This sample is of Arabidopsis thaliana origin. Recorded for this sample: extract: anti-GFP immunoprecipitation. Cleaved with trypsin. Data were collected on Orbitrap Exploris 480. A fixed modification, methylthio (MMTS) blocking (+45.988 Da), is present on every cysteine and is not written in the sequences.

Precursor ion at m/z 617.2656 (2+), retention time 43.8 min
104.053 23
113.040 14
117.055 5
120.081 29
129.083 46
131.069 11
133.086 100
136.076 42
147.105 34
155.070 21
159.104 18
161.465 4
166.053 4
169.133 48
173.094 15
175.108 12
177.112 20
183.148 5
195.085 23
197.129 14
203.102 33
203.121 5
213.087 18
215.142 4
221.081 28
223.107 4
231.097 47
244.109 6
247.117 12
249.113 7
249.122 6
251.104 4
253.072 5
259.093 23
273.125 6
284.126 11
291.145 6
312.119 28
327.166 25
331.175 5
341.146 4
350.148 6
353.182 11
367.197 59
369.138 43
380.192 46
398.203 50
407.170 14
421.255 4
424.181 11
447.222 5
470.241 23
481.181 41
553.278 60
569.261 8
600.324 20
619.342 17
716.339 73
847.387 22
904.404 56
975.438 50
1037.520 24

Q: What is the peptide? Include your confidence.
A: {"EEAGMYWGYK": 0.99}

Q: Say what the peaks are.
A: [(367.197, "y3"), (553.278, "y4"), (716.339, "y5"), (847.387, "y6"), (904.404, "y7"), (975.438, "y8"), (259.093, "b2"), (312.119, "b3-H2O"), (369.138, "b4-H2O"), (231.097, "a2"), (407.170, "internal YWG"), (104.053, "imm M"), (136.076, "imm Y")]

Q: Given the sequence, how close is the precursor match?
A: Referenced to the computed m/z of 617.2659, the error is -0.5 ppm.

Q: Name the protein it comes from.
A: (thale cress) hypothetical protein (AT9943_LOCUS19557, A0A7G2FF39), residues 307 to 316 (shared; other genes: 3).

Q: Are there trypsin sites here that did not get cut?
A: No missed sites.

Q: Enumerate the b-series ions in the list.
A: b2.